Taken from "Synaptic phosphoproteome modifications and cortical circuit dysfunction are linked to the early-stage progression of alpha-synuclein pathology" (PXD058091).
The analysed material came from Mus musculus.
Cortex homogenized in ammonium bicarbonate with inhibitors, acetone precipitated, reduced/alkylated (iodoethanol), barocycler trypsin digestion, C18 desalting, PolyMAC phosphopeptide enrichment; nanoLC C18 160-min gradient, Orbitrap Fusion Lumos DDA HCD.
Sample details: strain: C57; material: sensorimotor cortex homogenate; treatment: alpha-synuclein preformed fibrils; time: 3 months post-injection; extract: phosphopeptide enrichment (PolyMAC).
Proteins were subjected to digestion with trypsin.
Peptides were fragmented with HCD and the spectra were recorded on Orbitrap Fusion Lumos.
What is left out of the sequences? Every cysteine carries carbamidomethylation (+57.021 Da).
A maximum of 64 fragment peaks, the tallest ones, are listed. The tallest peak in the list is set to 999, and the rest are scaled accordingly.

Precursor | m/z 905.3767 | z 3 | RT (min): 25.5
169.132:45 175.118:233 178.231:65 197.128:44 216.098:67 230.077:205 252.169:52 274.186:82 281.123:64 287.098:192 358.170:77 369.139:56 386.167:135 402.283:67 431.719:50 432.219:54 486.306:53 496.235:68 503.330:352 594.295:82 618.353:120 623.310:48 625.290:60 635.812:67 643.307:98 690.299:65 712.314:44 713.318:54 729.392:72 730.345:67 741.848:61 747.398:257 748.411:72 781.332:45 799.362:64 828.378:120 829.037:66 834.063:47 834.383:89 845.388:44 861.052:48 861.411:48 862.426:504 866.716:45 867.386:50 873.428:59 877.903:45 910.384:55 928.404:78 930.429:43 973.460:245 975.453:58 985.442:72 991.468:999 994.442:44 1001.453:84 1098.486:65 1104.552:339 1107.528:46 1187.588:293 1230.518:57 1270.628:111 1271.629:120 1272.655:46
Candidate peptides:
* NDGVKESS[+79.9663]ESTNTT[+79.9663]IEDEDTKVR	0.45
* NDGVKESSES[+79.9663]TNTT[+79.9663]IEDEDTKVR	0.20
* NDGVKES[+79.9663]SESTNTT[+79.9663]IEDEDTKVR	0.10
* NDGVKESSEST[+79.9663]NTT[+79.9663]IEDEDTKVR	0.10
Same sequence; the site is what is uncertain.
Ion assignments for the first candidate:
* 175.118 = y1
* 216.098 = TN internal
* 230.077 = b2
* 252.169 = y4^2
* 274.186 = y2
* 287.098 = b3
* 358.170 = a4
* 369.139 = b4-NH3
* 386.167 = b4
* 402.283 = y3
* 431.719 = y7^2
* 432.219 = y7^2 iso1
* 486.306 = y4-NH3
* 496.235 = y8^2
* 503.330 = y4
* 594.295 = y10-H3PO4^2
* 618.353 = y5
* 625.290 = b6-H2O
* 643.307 = b6
* 712.314 = b7-H2O
* 713.318 = b7-NH3
* 729.392 = y6-H2O
* 730.345 = b7
* 747.398 = y6
* 799.362 = b8-H3PO4
* 845.388 = y7-NH3
* 862.426 = y7
* 928.404 = b9-H3PO4
* 973.460 = y8-H2O
* 991.468 = y8
* 1104.552 = y9
* 1187.588 = y10-H3PO4
* 1230.518 = b12-H3PO4